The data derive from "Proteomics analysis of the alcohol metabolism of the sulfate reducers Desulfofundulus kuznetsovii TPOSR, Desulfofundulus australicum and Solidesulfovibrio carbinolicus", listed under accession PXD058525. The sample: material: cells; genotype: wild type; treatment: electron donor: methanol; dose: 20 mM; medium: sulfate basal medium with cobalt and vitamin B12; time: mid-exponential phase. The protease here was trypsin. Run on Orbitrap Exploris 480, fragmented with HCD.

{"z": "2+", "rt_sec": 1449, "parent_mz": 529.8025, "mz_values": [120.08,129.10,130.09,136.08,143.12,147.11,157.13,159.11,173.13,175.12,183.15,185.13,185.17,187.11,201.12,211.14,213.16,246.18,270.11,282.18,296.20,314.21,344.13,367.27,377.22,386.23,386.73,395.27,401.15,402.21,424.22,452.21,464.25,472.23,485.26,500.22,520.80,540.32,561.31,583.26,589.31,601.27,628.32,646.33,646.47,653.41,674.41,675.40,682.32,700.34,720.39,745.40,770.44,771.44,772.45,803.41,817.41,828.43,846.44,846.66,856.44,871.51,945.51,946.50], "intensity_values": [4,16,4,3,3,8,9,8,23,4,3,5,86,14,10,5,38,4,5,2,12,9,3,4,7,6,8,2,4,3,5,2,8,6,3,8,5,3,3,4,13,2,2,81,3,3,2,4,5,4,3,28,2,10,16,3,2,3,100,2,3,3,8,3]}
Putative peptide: LVTVGPDMVK
Probability: 99%
Modified residues: none | Theoretical neutral mass: 1057.5842 Da | Precursor error: +5.9 ppm | Matched intensity: 72% | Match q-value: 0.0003 | Source protein: 4Fe-4S dicluster domain-containing protein (C3Y92_16345, A0A4P6HNS0) | Protein positions: 38-47 | Observed mass: 1057.590 Da | Residues the ladder does not order: P6-D7
What each peak is:
129.10  y1-H2O
130.09  y1-NH3
147.11  y1
173.13  internal-VT-CO
185.17  a2
201.12  internal-VT
213.16  b2
246.18  y2
270.11  internal-GPD
296.20  b3-H2O
314.21  b3
344.13  internal-PDM
377.22  y3
395.27  b4-H2O
401.15  internal-GPDM
464.25  y9-H2O^2
520.80  precursor-H2O^2
589.31  y5
628.32  y6-H2O
646.33  y6
745.40  y7
828.43  y8-H2O
846.44  y8
945.51  y9